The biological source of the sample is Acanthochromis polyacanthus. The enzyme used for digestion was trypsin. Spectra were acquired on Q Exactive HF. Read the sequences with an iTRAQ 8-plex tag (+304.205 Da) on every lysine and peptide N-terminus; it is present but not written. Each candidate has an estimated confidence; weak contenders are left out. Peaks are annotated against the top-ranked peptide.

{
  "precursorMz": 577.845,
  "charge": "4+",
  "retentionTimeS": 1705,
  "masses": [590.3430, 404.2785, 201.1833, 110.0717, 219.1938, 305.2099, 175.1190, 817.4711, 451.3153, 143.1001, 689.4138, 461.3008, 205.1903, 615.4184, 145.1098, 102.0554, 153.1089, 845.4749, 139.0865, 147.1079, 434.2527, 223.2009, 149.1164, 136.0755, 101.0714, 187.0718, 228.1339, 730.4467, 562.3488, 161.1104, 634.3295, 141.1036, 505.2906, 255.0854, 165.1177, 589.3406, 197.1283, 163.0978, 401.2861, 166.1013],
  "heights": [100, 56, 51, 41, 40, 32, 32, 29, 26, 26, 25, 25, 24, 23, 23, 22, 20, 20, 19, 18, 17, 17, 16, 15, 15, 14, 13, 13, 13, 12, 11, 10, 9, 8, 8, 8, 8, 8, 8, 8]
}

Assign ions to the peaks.
101.0714 (imm. Q), 102.0554 (imm. E), 175.1190 (y1+), 305.2099 (cleaved tag), 401.2861 (y3+), 404.2785 (b1+), 461.3008 (b2+), 562.3488 (a3+), 590.3430 (b3+), 615.4184 (y5+), 689.4138 (b4+), 730.4467 (y6+), 817.4711 (b5+), 845.4749 (y7+)

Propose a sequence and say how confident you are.
  VGEVQITKDDTLLLR (confidence 0.99)

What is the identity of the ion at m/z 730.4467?
For m/z 730.4467, the assignment is y6+: the last 6 residues (DTLLLR), charge 1+.

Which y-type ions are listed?
y1, y3, y5, y6 and y7.

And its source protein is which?
60 kDa heat shock protein, mitochondrial (A0A3Q1GLF2), residues 379 to 393 (not unique: other genes encoding it, 3).

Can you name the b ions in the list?
b1, b2, b3, b4 and b5.